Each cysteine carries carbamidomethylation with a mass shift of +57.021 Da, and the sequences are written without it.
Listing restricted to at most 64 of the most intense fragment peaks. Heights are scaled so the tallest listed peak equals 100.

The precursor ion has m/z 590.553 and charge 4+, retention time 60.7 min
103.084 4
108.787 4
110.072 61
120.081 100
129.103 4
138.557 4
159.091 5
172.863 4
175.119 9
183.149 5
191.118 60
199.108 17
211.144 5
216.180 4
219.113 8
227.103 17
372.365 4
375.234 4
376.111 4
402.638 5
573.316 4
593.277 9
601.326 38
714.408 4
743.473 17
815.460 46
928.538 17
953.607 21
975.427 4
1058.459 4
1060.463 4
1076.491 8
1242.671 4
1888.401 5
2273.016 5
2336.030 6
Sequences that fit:
  AFSMDDRIAWTHITIPESLR [strong]
Elemental formula: C105H163N29O31S
Theoretical neutral mass: 2358.1791 Da
Explained intensity: 76%
Bond coverage: 7 of 19
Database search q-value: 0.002
Source protein: Toll-interacting protein (TOLLIP, Q9H0E2)
Position in protein: 124-143
Taxon: Homo sapiens
Neutral mass: 2358.183 Da
Residues whose order the peaks leave open: A1-F2, S3-H12, P16-E17, S18-L19
Peak annotations: Imm-F (120.081) | Imm-H (110.072) | a2 (191.118) | y7 (815.460) | y5 (601.326) | y8 (928.538) | int(PE-CO) (199.108) | int(PE) (227.103) | y1 (175.119) | b2 (219.113) | int(IP-CO) (183.149) | Imm-W (159.091) | int(IP) (211.144) | y3 (375.234) | y6 (714.408)

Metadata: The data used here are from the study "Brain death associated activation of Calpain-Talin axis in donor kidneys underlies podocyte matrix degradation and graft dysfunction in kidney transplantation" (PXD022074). Material from Homo sapiens was analysed. Sample conditions: run type: fraction series; material: kidney cortex biopsy, pooled; fraction: gel slice 17. For digestion, trypsin was used. Run on Q Exactive HF.